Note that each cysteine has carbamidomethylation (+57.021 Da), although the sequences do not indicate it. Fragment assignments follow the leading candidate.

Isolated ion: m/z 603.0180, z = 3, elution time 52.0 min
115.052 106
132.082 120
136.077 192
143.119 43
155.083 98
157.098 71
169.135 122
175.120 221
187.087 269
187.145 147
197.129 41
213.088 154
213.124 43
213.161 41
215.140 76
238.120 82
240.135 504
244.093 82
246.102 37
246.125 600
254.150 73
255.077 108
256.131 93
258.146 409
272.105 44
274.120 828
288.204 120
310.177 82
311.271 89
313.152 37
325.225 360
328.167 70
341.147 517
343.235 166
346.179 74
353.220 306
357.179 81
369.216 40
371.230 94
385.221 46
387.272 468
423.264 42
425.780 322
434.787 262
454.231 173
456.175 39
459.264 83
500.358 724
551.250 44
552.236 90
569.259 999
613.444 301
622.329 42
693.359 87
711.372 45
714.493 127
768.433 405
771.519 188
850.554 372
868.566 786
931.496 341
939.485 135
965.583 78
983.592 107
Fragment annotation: 155.083 -> int PG, 157.098 -> b2, 175.120 -> y1, 187.145 -> int TI-CO, 197.129 -> int TI-H2O, 213.088 -> int PD, 213.161 -> int IV, 215.140 -> int TI, 238.120 -> int PGT-H2O, 240.135 -> b3-H2O, 244.093 -> int DQ, 256.131 -> int PGT, 258.146 -> b3, 288.204 -> y2, 341.147 -> int PDQ, 343.235 -> a4, 353.220 -> b4-H2O, 357.179 -> int DQL, 369.216 -> int GTIP, 371.230 -> b4, 387.272 -> y3, 425.780 -> y8-H2O++, 434.787 -> y8++, 454.231 -> int IPDQ, 500.358 -> y4, 569.259 -> int PDQLD, 613.444 -> y5, 693.359 -> b7-H2O, 711.372 -> b7, 714.493 -> y6, 771.519 -> y7, 850.554 -> y8-H2O, 868.566 -> y8, 939.485 -> b9, 965.583 -> y9-H2O, 983.592 -> y9
Ranked matches:
1) VGTIPDQLDPGTLIVIR (almost certain)
PTMs: none | Calculated mass: 1806.0251 Da | Matched intensity: 66% | Protein: Galectin-8 (LGALS8, O00214) | Precursor neutral mass: 1806.032 Da

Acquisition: Source organism: Homo sapiens. Method used for fragmentation: HCD.